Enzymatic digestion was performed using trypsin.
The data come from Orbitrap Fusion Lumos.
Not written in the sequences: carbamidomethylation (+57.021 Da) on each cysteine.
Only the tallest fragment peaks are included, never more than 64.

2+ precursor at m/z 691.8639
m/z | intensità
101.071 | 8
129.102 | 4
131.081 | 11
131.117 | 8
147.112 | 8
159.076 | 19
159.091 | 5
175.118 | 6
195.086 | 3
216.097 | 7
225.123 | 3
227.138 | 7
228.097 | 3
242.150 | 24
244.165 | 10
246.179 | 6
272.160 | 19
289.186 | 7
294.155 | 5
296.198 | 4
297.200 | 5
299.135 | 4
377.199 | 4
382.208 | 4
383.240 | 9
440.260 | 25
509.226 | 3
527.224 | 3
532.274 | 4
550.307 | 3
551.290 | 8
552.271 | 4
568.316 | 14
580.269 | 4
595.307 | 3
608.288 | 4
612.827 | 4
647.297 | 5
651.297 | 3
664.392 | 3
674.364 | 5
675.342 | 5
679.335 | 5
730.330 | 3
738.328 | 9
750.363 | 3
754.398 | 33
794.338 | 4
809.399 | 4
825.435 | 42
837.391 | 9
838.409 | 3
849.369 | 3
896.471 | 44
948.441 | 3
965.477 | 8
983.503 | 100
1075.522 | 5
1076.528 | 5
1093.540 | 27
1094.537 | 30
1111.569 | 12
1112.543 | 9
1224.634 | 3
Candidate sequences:
* SALQSAAWQGHVK, 99%
PTMs: none
Molecular formula: C61H95N19O18
Calculated monoisotopic mass: 1381.7102 Da
Precursor mass error: +2.2 ppm
Matched intensity: 70%
Backbone bonds with an ion: 11 of 12
Order taken from the database: S1-A2
Fragment ions: 101.071 [imm. Q] | 129.102 [y_1-H2O] | 131.081 [a_2] | 147.112 [y_1] | 159.076 [b_2] | 159.091 [imm. W] | 195.086 [int(GH)] | 216.097 [int(QS)] | 242.150 [int(LQ)] | 244.165 [a_3] | 246.179 [y_2] | 272.160 [b_3] | 294.155 [int(GHV)] | 382.208 [b_4-H2O] | 383.240 [y_3] | 440.260 [y_4] | 509.226 [int(WQGH)] | 551.290 [y_5-NH3] | 568.316 [y_5] | 612.827 [y_11++] | 754.398 [y_6] | 825.435 [y_7] | 896.471 [y_8] | 983.503 [y_9] | 1094.537 [y_10-NH3] | 1111.569 [y_10] | 1224.634 [y_11]